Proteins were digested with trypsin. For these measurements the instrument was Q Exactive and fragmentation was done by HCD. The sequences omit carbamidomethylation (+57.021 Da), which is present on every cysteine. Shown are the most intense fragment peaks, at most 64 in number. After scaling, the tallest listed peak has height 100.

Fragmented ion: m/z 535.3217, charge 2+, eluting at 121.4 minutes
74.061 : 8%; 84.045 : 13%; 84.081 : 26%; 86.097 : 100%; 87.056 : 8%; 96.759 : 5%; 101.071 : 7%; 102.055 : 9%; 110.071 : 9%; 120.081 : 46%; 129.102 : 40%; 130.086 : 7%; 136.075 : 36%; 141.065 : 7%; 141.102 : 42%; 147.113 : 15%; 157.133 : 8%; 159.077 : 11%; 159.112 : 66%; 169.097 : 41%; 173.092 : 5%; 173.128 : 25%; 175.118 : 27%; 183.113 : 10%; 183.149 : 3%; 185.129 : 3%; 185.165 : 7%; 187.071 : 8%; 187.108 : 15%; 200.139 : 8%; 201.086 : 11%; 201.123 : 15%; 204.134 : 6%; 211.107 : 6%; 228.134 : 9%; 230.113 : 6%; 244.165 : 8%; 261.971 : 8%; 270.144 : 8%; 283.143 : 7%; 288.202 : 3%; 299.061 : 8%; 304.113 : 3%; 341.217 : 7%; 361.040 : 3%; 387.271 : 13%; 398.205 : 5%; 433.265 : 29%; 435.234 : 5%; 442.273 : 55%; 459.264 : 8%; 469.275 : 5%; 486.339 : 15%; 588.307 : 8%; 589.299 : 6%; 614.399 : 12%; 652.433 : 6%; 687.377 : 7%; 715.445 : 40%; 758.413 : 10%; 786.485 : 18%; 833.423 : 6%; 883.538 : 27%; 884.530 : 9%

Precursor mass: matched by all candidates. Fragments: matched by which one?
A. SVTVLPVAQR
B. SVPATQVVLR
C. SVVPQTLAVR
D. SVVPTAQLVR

B, sequence SVPATQVVLR. b and y ions that find a matching peak: 4 for A, 10 for B, 4 for C and 5 for D.

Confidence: very high
Fragment annotation: 74.06 [T immonium] | 84.05 [Q-NH3 immonium] | 86.10 [L/I immonium] | 101.07 [Q immonium] | 159.11 [a2] | 169.10 [b2-H2O] | 173.09 [internal-AT] | 175.12 [y1] | 187.11 [b2] | 200.14 [internal-QV-CO] | 228.13 [internal-QV] | 230.11 [internal-TQ] | 270.14 [internal-PAT] | 288.20 [y2] | 387.27 [y3] | 398.21 [internal-PATQ] | 433.27 [y8-H2O^2] | 442.27 [y8^2] | 486.34 [y4] | 614.40 [y5] | 715.45 [y6] | 786.49 [y7] | 883.54 [y8]
Likely also present: AEIAVEGLNR, 2+, precursor 536.29. Ions: 201.09 [b2] | 459.26 [y4] | 588.31 [y5] | 687.38 [y6] | 758.41 [y7]